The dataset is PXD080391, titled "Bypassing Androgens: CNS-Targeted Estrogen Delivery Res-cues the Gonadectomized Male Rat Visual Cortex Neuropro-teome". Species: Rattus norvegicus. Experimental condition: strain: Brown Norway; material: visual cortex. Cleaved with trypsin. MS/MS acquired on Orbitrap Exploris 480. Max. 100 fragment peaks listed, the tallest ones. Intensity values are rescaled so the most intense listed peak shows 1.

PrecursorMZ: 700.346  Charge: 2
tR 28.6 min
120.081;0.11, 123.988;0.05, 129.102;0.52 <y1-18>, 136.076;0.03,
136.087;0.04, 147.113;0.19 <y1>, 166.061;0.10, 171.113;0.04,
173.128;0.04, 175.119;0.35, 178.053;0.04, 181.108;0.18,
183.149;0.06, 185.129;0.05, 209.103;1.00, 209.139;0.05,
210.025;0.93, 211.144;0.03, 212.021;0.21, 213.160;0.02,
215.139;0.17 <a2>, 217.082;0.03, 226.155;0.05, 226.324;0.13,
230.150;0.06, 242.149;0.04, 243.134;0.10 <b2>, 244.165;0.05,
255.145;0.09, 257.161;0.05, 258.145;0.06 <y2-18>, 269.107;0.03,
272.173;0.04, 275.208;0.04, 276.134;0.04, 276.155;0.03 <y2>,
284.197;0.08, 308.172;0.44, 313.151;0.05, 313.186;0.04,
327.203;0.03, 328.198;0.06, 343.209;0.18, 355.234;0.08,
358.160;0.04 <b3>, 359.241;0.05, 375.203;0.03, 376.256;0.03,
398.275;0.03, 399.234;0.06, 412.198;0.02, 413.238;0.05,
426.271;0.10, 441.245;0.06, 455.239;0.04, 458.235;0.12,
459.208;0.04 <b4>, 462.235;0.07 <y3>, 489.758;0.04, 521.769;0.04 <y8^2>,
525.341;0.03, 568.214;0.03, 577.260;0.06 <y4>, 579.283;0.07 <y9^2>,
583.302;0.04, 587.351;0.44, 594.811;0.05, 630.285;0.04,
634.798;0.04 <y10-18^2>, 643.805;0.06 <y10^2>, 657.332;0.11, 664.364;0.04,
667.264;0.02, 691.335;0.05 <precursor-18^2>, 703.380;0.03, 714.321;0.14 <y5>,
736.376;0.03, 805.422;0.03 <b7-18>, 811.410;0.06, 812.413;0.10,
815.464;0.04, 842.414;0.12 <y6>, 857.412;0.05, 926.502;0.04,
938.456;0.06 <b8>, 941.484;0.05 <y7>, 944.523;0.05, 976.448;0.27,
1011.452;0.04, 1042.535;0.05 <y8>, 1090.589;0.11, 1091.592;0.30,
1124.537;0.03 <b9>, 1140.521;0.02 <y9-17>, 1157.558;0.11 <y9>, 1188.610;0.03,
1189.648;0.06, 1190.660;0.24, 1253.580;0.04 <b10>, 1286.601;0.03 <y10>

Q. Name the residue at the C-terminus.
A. Lysine, K.

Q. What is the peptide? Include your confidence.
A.
#1 LEDTVKHDWEK 99%
Probably co-isolated: AHVFQIDPNTKK, 2+, precursor 699.38. Ions: b2 at 209.103, y2 at 275.208, b3 at 308.172, y3 at 376.256, b4 at 455.239, b5 at 583.302, y5 at 587.351, b7 at 811.410, y7 at 815.464, y9 at 1090.589